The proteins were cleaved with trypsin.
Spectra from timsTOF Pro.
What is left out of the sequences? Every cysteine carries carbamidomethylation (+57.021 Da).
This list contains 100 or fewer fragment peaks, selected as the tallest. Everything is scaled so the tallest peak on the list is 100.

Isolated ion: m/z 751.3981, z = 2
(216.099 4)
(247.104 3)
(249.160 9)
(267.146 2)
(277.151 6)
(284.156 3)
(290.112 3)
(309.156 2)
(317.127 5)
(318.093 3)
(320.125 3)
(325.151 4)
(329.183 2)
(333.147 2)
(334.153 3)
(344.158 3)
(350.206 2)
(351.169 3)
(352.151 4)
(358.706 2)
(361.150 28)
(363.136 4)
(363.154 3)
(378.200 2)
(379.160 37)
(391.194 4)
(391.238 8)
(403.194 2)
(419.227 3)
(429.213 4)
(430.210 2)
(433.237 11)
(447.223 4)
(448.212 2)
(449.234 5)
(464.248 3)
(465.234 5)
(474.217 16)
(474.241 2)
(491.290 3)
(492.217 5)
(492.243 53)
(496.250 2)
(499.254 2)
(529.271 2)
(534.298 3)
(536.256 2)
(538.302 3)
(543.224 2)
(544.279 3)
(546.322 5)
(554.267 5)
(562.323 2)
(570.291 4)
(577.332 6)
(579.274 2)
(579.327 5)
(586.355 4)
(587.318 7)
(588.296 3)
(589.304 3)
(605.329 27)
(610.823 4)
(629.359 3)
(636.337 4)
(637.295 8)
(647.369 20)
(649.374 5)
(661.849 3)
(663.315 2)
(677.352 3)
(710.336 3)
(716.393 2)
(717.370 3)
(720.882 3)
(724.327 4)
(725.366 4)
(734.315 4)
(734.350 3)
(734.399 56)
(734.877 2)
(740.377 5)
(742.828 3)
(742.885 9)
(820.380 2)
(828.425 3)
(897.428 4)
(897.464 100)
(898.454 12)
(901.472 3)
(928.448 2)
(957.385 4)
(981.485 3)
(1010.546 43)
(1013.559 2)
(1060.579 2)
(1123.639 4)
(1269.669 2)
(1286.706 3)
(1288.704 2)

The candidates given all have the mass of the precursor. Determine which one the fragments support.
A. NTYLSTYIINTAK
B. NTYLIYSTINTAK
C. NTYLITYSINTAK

NTYLIYSTINTAK, candidate B. How many b and y ions match? 10 for A, 14 for B and 12 for C.

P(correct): 99%
Identified fragments:
- y4, 433.237
- y5, 546.322
- y6, 647.369
- y7, 734.399
- y8, 897.464
- y8++, 449.234
- y9, 1010.546
- y10, 1123.639
- y10++, 562.323
- y11, 1286.706
- b2, 216.099
- b3, 379.160
- b4, 492.243
- b5, 605.329
- y6-H2O, 629.359
- y7-H2O, 716.393
- y7-NH3, 717.370
- y7-H2O++, 358.706
- y11-NH3, 1269.669
- b3-H2O, 361.150
- b4-H2O, 474.241
- b5-H2O, 587.318
- b5-NH3, 588.296
- a3, 351.169
- a4, 464.248
- a5, 577.332
- precursor-NH3++, 742.885
- int. YL-CO, 249.160
- int. YL, 277.151
- int. TIN, 329.183
- int. YST, 352.151
- int. TYL, 378.200
- int. IYST, 465.234